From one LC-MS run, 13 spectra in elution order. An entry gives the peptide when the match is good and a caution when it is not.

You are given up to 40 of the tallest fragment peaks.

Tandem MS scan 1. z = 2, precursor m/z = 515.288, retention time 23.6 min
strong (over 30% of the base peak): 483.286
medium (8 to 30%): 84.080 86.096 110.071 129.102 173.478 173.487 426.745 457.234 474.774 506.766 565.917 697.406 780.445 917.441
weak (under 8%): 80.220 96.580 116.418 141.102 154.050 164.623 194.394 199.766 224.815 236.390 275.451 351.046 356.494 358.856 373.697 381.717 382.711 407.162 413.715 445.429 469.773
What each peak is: nothing assigned
Shortlist: no reliable match
Precursor neutral mass: 1028.561 Da

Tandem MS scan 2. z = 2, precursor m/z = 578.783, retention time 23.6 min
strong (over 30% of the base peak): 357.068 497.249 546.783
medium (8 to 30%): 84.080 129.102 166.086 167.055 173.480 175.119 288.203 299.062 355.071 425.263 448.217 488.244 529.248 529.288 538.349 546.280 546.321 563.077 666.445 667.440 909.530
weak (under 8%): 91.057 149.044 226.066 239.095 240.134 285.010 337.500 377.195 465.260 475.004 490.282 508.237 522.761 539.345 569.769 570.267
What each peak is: nothing assigned
Shortlist: no confident match
Precursor neutral mass: 1155.551 Da

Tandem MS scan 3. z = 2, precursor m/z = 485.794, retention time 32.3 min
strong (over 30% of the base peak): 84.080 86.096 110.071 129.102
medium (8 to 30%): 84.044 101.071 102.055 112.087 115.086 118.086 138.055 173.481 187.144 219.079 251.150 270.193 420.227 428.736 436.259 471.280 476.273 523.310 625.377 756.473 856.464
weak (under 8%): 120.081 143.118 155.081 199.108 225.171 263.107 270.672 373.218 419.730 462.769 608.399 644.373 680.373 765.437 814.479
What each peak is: 118.086 = y1 +V | 644.373 = y6 | 814.479 = y8 +AV | 270.672 = b5++ | 523.310 = b5-NH3 | 765.437 = b7-NH3 | 84.044 = imm(E-H2O) | 86.096 = imm(L/I) | 102.055 = imm(E) | 112.087 = imm(R-NH3)
Shortlist:
  RAVGRLEAV [more likely than not]
Precursor neutral mass: 969.573 Da

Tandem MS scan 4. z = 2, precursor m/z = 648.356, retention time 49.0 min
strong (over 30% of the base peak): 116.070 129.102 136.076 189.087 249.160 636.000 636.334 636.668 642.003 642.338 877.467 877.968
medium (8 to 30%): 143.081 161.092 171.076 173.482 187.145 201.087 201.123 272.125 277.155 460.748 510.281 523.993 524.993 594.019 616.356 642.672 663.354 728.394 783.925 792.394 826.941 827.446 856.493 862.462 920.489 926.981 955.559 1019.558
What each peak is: nothing assigned
Shortlist: none found
Precursor neutral mass: 1294.697 Da

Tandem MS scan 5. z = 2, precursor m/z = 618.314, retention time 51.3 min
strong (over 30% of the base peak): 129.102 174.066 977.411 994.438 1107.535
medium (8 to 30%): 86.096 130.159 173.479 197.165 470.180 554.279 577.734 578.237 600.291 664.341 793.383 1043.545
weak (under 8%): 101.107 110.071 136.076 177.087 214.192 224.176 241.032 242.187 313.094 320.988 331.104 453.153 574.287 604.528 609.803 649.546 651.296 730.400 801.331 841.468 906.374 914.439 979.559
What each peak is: nothing assigned
Shortlist: not identified
Precursor neutral mass: 1234.613 Da

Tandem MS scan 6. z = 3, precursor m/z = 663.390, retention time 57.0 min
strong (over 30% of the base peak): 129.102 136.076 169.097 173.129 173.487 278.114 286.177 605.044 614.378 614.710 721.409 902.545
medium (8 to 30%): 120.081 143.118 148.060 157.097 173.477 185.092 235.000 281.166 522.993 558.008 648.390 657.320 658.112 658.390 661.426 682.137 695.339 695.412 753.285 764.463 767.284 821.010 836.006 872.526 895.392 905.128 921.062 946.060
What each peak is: nothing assigned
Shortlist: unidentified
Precursor neutral mass: 1987.148 Da

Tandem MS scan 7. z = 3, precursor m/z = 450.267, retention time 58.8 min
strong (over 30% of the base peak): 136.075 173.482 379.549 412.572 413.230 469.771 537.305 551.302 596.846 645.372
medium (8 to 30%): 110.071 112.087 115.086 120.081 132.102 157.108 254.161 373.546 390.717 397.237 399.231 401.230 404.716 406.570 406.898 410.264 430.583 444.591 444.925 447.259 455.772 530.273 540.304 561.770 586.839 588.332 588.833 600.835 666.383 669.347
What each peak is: 132.102 = y1 +L | 410.264 = y6++ | 596.846 = y9++ +PFE | 254.161 = b2 +RP | 401.230 = b3 +F | 530.273 = b4 +E | 588.332 = y9-NH3++ | 669.347 = b5-NH3 | 413.230 = b6-NH3++ | 469.771 = b7-NH3++ | 551.302 = b8-NH3++ | 600.835 = b9-NH3++ | 444.591 = parent-NH3+++ | 112.087 = imm(R-NH3) | 120.081 = imm(F) | 136.075 = imm(Y) | 444.925 = parent-NH3+++ iso1
Shortlist:
  RPFERRLYVL [highly likely]
Calculated monoisotopic mass: 1347.7775 Da
Protein match: General transcription factor 3C polypeptide 1 (GTF3C1, Q12789)
Precursor neutral mass: 1347.779 Da

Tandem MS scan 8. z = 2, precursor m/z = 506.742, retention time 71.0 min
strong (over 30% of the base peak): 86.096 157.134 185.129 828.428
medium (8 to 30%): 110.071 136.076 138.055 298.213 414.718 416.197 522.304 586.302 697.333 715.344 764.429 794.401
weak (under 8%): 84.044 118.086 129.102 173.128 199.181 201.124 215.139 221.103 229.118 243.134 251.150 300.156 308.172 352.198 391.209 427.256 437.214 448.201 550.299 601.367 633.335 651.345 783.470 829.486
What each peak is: 118.086 = y1 +V | 215.139 = y2 +P | 251.150 = b2 +HI | 308.172 = b3 +G | 437.214 = b4 +E | 448.201 = b8++ | 300.156 = IGE internal | 84.044 = imm(E-H2O) | 86.096 = imm(L/I) | 110.071 = imm(H)
Shortlist:
  HIGEM(+15.99)VDPV [about even]
Precursor neutral mass: 1011.469 Da
Probable second peptide in the scan: ALLEGLHM(+15.99)L, 2+, precursor 506.78. Ions: 185.129 = b2 | 298.213 = b3 | 416.197 = y3 | 427.256 = b4 | 586.302 = y5 | 715.344 = y6 | 828.428 = y7

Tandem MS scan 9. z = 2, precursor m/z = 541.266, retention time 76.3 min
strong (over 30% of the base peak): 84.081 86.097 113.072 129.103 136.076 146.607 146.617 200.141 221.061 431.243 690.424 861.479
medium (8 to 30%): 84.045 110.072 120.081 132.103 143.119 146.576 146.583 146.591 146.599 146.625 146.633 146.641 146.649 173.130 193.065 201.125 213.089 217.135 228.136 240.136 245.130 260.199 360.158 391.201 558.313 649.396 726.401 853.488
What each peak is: nothing assigned
Shortlist: unassigned
Precursor neutral mass: 1080.517 Da

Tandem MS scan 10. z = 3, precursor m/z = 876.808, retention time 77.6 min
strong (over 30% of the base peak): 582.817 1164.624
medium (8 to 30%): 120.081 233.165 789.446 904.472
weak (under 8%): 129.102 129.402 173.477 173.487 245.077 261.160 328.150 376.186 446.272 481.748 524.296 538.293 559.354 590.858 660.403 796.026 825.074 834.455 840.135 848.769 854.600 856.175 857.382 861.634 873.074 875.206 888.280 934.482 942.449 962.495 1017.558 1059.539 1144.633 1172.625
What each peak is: nothing assigned
Shortlist: unknown
Precursor neutral mass: 2627.402 Da

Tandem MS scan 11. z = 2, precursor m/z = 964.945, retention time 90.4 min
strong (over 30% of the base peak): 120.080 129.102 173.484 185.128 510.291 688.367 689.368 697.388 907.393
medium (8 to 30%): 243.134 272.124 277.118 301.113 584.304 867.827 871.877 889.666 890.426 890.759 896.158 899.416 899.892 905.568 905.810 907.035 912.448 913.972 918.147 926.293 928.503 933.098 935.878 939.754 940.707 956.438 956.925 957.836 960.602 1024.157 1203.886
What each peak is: nothing assigned
Shortlist: no confident match
Precursor neutral mass: 1927.875 Da

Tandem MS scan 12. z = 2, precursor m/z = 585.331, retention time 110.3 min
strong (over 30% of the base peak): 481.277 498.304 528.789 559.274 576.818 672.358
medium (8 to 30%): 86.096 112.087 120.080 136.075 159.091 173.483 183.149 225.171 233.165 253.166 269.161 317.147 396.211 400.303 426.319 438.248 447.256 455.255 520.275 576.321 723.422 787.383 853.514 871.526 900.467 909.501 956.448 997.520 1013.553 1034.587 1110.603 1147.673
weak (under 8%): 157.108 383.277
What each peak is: nothing assigned
Shortlist: no confident match
Precursor neutral mass: 1168.647 Da

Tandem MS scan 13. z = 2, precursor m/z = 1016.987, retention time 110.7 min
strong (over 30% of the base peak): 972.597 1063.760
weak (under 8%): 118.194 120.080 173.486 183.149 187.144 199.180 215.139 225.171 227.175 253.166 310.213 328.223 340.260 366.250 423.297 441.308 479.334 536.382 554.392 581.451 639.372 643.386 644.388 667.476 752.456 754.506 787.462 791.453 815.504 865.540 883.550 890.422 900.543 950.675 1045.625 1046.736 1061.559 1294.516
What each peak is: nothing assigned
Shortlist: unidentified
Precursor neutral mass: 2031.959 Da

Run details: This sample is of Homo sapiens origin. Experimental condition: run type: fraction series; strain: SK-N-MC expressing HLA-A*02:01; material: cells; health: Ewing sarcoma; treatment: interferon gamma; dose: 100 IU/mL; time: 24 h; extract: HLA class I peptides (bb7.2 immunoprecipitation); fraction: 4. Prep note: protease digestion skipped. MS instrument: Orbitrap Fusion | fragmentation: HCD.